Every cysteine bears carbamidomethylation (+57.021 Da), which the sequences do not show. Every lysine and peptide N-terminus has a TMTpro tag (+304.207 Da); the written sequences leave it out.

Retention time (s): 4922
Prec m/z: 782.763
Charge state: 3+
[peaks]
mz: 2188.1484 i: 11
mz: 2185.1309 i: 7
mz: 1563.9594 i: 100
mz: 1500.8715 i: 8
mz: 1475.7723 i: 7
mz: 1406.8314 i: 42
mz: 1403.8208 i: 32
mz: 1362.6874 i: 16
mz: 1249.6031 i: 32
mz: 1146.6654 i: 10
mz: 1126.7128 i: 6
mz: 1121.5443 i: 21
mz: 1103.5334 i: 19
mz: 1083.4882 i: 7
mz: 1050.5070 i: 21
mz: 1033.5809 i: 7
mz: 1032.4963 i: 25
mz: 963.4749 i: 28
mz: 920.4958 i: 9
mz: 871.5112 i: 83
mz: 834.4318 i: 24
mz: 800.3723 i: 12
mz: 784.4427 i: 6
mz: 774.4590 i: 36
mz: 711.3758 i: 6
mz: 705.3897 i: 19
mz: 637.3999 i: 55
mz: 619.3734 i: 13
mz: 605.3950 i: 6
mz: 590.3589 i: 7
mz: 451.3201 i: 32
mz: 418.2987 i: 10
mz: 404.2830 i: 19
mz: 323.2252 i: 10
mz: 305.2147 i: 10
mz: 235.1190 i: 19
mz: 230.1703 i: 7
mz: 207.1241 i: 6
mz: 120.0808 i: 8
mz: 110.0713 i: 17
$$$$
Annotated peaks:
mz,ion
110.0713,imm. H
207.1241,internal PH-CO
235.1190,internal PH
305.2147,intact tag
404.2830,b1
451.3201,y1
590.3589,b2
637.3999,y2
705.3897,b3
774.4590,y3
834.4318,b4
871.5112,y4
963.4749,b5
1032.4963,b6-H2O
1050.5070,b6
1103.5334,b7-H2O
1121.5443,b7
1249.6031,b8
1362.6874,b9
1475.7723,b10
Interpretation: VWDEESAQLLPHWK
Match confidence: 0.99
Modifications: only the fixed ones; Explained intensity: 61%; Backbone bonds with an ion: 13 of 13; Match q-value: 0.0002; From protein: Protein phosphatase Slingshot homolog 3 (Ssh3, Q5XIS1); Protein's organism: Rattus norvegicus

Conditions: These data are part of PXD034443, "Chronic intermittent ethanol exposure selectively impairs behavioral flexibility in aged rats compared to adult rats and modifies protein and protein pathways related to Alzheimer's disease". The sample was prepared from Rattus norvegicus. Conditions of this sample: material: hippocampus; time: aged (70 weeks old at start); tmt mix: ethanol gavage and water gavage rats; fraction: 6. Enzyme: trypsin. Instrument of acquisition: Q Exactive HF.